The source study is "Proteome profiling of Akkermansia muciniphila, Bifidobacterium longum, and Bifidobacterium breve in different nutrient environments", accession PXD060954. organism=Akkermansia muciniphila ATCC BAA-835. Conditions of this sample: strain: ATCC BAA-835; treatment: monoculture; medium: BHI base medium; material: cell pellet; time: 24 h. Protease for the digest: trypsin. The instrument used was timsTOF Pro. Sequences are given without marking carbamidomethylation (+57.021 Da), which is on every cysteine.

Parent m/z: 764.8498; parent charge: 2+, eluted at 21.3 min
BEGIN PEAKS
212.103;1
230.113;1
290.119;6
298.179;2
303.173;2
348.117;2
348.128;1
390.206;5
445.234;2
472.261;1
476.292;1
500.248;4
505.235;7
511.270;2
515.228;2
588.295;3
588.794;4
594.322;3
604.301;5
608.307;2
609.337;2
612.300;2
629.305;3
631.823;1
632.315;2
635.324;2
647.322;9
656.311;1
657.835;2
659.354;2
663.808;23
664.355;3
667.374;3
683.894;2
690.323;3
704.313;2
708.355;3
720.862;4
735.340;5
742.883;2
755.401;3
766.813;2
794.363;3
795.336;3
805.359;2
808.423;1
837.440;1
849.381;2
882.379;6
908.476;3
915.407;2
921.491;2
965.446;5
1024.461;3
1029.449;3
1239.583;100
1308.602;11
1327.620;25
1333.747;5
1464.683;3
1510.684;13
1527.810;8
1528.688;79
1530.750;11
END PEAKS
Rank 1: MASPLFM(+15.99)MVDSGAR (99%)
Modifications: oxidation on M7
Molecular formula: C64H105N17O20S3
Theoretical neutral mass: 1527.6884 Da
Error: -2.2 ppm
Intensity explained: 67%
Bonds covered: 9 of 13
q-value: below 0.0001
Source protein: DNA-directed RNA polymerase subunit beta' (rpoC, B2UQY1)
Residues: 720-733
Taxon: Akkermansia muciniphila
Peak identities:
y3+: 303.17
y4+: 390.21
y5+: 505.24
y6+: 604.30
y7+: 735.34
y8+: 882.38
y9+: 1029.45
y9++: 515.23
y11+: 1239.58
y12++: 663.81
b3+: 290.12
b5+: 500.25
b6+: 647.32
b7+: 794.36
b9+: 1024.46
y9-CH4SO+: 965.45
y12-H2O+: 1308.60
y13-H2O++: 690.32
b6-H2O+: 629.31
a5+: 472.26
precursor+: 1528.69